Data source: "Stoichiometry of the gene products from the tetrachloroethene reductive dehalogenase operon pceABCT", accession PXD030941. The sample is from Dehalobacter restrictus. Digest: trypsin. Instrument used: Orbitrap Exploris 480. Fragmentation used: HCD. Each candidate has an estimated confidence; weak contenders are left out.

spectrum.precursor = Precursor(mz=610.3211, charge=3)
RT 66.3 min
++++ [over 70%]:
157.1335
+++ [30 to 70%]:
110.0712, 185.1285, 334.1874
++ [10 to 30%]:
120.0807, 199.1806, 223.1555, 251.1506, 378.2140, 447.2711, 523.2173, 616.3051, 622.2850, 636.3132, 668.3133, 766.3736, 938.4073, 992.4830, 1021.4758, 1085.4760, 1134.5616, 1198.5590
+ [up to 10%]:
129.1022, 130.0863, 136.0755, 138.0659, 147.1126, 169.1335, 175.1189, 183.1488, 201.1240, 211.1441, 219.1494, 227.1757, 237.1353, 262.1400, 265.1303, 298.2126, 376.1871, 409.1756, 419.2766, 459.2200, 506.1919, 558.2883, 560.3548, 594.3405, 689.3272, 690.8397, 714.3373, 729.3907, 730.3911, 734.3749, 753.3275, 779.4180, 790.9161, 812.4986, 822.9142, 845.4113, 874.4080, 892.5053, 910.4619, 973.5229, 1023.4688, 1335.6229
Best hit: AIIPVHIFGQMVNM[Oxidation]DK [confident]
Theoretical neutral mass: 1827.9375 Da
Error: +2.1 ppm
Share of listed intensity explained: 79%
Bond coverage: 12 of 15
Organism: Dehalobacter restrictus
Ions assigned: 147.1126 y1 | 262.1400 y2 | 409.1756 y3 | 523.2173 y4 | 622.2850 y5 | 753.3275 y6 | 938.4073 y8 | 1085.4760 y9 | 1198.5590 y10 | 1335.6229 y11 | 668.3133 y11(2+) | 766.3736 y13(2+) | 822.9142 y14(2+) | 185.1285 b2 | 298.2126 b3 | 129.1022 y1-H2O | 130.0863 y1-NH3 | 459.2200 y4-CH4SO | 506.1919 y4-NH3 | 558.2883 y5-CH4SO | 689.3272 y6-CH4SO | 874.4080 y8-CH4SO | 1021.4758 y9-CH4SO | 1134.5616 y10-CH4SO | 636.3132 y11-CH4SO(2+) | 734.3749 y13-CH4SO(2+) | 790.9161 y14-CH4SO(2+) | 157.1335 a2 | 183.1488 int IP-CO | 199.1806 int II-CO | 211.1441 int IP | 223.1555 int HI-CO | 227.1757 int II | 237.1353 int VH | 251.1506 int HI | 334.1874 int PVH | 447.2711 int IPVH | 594.3405 int PVHIF | 110.0712 immonium H | 120.0807 immonium F